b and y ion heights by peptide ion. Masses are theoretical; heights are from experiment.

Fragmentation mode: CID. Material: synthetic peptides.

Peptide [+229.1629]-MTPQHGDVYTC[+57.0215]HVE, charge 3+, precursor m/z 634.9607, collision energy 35
247.129[6] [y2+]
361.211[3] [b1+]
384.188[7] [y3+]
404.668[3] [y6++]
412.718[19] [b5++]
441.229[20] [b6++]
454.203[2] [y7++]
462.258[17] [b2+]
498.742[84] [b7++]
511.716[6] [y8++]
540.227[7] [y9++]
544.218[100] [y4+]
548.276[48] [b8++]
559.311[9] [b3+]
608.756[33] [y10++]
645.266[7] [y5+]
672.786[6] [y11++]
680.332[11] [b10++]
687.370[67] [b4+]
721.312[4] [y12++]
760.347[65] [b11++]
771.836[3] [y13++]
808.329[24] [y6+]
824.429[3] [b5+]
828.877[62] [b12++]
878.411[6] [b13++]
881.450[1] [b6+]
907.398[12] [y7+]
996.477[1] [b7+]
1022.425[12] [y8+]
1079.446[22] [y9+]
1095.545[3] [b8+]
1216.505[3] [y10+]

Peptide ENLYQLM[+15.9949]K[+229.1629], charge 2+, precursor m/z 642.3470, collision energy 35
244.093[6] [b2+]
357.177[15] [b3+]
376.276[66] [y1+]
382.731[9] [y4++]
464.262[32] [y5++]
520.240[32] [b4+]
523.311[100] [y2+]
577.826[3] [y7++]
636.395[23] [y3+]
648.299[3] [b5+]
761.383[19] [b6+]
764.454[71] [y4+]
908.418[12] [b7+]
927.517[34] [y5+]
1040.601[4] [y6+]
1154.644[3] [y7+]

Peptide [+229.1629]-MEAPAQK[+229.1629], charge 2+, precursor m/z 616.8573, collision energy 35
336.716[1] [y4++]
361.211[18] [b1+]
372.234[2] [y5++]
376.276[39] [y1+]
436.756[4] [y6++]
490.253[100] [b2+]
504.334[24] [y2+]
561.290[68] [b3+]
575.371[61] [y3+]
658.343[5] [b4+]
672.424[97] [y4+]
729.380[11] [b5+]
743.461[49] [y5+]
857.439[13] [b6+]
872.504[35] [y6+]

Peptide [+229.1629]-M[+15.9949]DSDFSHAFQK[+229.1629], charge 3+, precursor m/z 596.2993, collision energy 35
376.276[31] [y1+]
377.206[12] [b1+]
430.253[27] [y5++]
473.769[12] [y6++]
492.233[15] [b2+]
504.334[42] [y2+]
533.229[42] [b7++]
547.303[54] [y7++]
568.748[100] [b8++]
579.265[8] [b3+]
642.282[23] [b9++]
648.333[15] [y9++]
651.403[85] [y3+]
694.292[31] [b4+]
705.846[8] [y10++]
706.311[27] [b10++]
722.440[50] [y4+]
841.360[8] [b5+]
928.392[19] [b6+]

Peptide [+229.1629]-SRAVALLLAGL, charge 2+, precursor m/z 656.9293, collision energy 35
260.160[2] [y3+]
373.245[2] [y4+]
414.269[7] [b6++]
470.811[21] [b7++]
486.329[1] [y5+]
498.832[2] [y10++]
527.353[49] [b8++]
544.340[13] [b3+]
562.871[100] [b9++]
591.382[69] [b10++]
643.409[3] [b4+]
714.446[2] [b5+]
827.530[7] [b6+]
940.614[15] [b7+]
1053.698[10] [b8+]
1124.735[2] [b9+]
1181.757[1] [b10+]

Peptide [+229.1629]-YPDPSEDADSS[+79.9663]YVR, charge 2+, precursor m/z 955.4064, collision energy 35
393.234[18] [b1+]
437.251[5] [y3+]
490.286[2] [b2+]
561.211[3] [y9++]
604.249[9] [y4+]
605.313[100] [b3+]
653.253[2] [y11++]
691.281[9] [y5+]
702.366[9] [b4+]
710.767[6] [y12++]
759.293[4] [y13++]
789.398[4] [b5+]
806.308[5] [y6+]
877.345[28] [y7+]
918.441[10] [b6+]
992.372[4] [y8+]
1033.468[22] [b7+]
1104.505[3] [b8+]
1121.415[4] [y9+]
1208.447[27] [y10+]
1219.532[35] [b9+]
1305.500[37] [y11+]
1306.564[21] [b10+]
1420.526[6] [y12+]
1517.579[8] [y13+]
1636.625[1] [b12+]
1735.694[4] [b13+]

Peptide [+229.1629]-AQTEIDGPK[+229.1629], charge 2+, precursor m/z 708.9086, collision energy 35
301.207[4] [b1+]
376.276[14] [y1+]
429.266[4] [b2+]
473.328[6] [y2+]
530.350[95] [y3+]
645.377[8] [y4+]
659.356[12] [b4+]
758.461[5] [y5+]
772.440[5] [b5+]
887.504[100] [y6+]
944.489[3] [b7+]
988.551[5] [y7+]
1116.610[2] [y8+]

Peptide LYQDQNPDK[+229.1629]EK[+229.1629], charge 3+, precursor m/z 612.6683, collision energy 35
277.155[4] [b2+]
376.276[7] [y1+]
405.213[4] [b3+]
431.792[9] [y3++]
489.305[4] [y4++]
505.318[10] [y2+]
537.832[100] [y5++]
594.853[24] [y6++]
648.299[6] [b5+]
658.882[19] [y7++]
666.343[6] [b9++]
716.396[24] [y8++]
730.865[4] [b10++]
762.342[12] [b6+]
780.425[23] [y9++]
862.576[1] [y3+]

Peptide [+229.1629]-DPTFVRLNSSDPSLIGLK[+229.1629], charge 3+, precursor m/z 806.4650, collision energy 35
345.197[9] [b1+]
376.276[3] [y1+]
473.271[1] [b6++]
489.360[1] [y2+]
546.381[8] [y3+]
659.465[4] [y4+]
690.366[1] [b4+]
731.380[100] [b11++]
772.549[2] [y5+]
789.434[1] [b5+]
823.423[1] [b13++]
879.965[4] [b14++]
936.507[3] [b15++]
938.049[1] [y15++]
956.634[45] [y7+]
965.018[2] [b16++]
1021.560[2] [b17++]
1037.099[21] [y17++]
1461.754[1] [b11+]

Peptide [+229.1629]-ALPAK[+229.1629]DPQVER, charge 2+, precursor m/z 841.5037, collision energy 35
301.207[3] [b1+]
414.291[5] [b2+]
527.837[2] [b6++]
628.341[100] [y5+]
634.862[3] [y9++]
640.392[1] [b8++]
691.404[6] [y10++]
743.368[2] [y6+]
754.448[4] [b10++]
939.639[2] [b5+]
1054.666[89] [b6+]
1268.716[10] [y9+]
1381.800[2] [y10+]
1507.888[3] [b10+]

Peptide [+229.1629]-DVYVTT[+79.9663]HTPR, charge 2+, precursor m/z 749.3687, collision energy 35
272.172[8] [y2+]
345.197[3] [b1+]
346.150[1] [y5++]
373.219[2] [y3+]
444.266[3] [b2+]
510.278[12] [y4+]
563.263[1] [b7++]
607.329[3] [b3+]
662.313[1] [b9++]
691.292[100] [y5+]
706.397[7] [b4+]
807.445[2] [b5+]
891.408[7] [y7+]
1054.472[1] [y8+]
1153.540[2] [y9+]
1226.566[3] [b8+]

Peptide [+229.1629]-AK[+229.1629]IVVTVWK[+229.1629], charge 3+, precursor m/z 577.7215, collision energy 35
281.681[1] [y2++]
301.207[2] [b1+]
329.736[16] [b2++]
331.215[1] [y3++]
376.276[25] [y1+]
386.278[46] [b3++]
435.812[100] [b4++]
485.347[53] [b5++]
535.871[88] [b6++]
537.350[10] [y7++]
562.355[79] [y2+]
585.405[18] [b7++]
658.465[3] [b2+]
661.423[22] [y3+]
678.444[8] [b8++]
715.979[6] [y8++]
762.471[36] [y4+]
771.549[3] [b3+]
861.540[25] [y5+]
870.618[4] [b4+]
960.608[7] [y6+]
969.686[4] [b5+]
1070.734[3] [b6+]
1073.692[2] [y7+]
1169.802[2] [b7+]

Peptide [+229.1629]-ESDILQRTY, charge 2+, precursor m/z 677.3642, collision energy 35
283.129[2] [y2+]
359.213[9] [b1+]
439.230[3] [y3+]
446.245[3] [b2+]
536.303[32] [b7++]
561.272[100] [b3+]
567.289[4] [y4+]
586.827[20] [b8++]
787.440[21] [b5+]
793.457[69] [y6+]
908.484[4] [y7+]
915.498[13] [b6+]
995.516[14] [y8+]